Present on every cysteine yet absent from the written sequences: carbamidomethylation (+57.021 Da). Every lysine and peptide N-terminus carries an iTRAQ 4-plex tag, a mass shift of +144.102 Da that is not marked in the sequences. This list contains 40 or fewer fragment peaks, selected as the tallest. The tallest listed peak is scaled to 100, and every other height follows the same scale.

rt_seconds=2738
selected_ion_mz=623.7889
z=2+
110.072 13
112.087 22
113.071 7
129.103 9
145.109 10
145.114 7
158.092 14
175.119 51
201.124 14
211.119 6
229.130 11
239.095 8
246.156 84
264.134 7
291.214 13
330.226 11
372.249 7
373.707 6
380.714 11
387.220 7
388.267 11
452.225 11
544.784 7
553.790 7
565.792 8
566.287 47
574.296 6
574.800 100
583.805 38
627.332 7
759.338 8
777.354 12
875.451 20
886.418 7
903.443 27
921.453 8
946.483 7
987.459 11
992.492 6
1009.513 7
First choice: AREGS[Phospho]FEAR 0.99
Molecular formula: C46[13C]3H80N16[15N]O19P; Calculated monoisotopic mass: 1245.5625 Da; Share of listed intensity explained: 53%; Cleavages seen: 3 of 8; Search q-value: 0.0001; Protein: 1-phosphatidylinositol 4,5-bisphosphate phosphodiesterase gamma-1 (Plcg1, Q62077); Position in protein: 1244-1252; Taxon: Mus musculus
Peak annotations:
| m/z | ion |
|---|---|
| 175.119 | y1 |
| 246.156 | y2 |
| 372.249 | b2 |
| 158.092 | y1-NH3 |
| 229.130 | y2-NH3 |
| 777.354 | y7-H3PO4 |
| 627.332 | b5-H3PO4 |
| 903.443 | b7-H3PO4 |
| 452.225 | b7-H3PO4++ |
| 574.800 | precursor-H3PO4++ |
| 112.087 | Imm-R-NH3 |
| 145.109 | cleaved tag |

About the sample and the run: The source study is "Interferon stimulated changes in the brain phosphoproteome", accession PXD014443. Species: Mus musculus. Recorded for this sample: material: primary astrocytes; extract: singly phosphorylated peptides; fraction: 2. Proteins were cut into peptides with trypsin. Run on Q Exactive.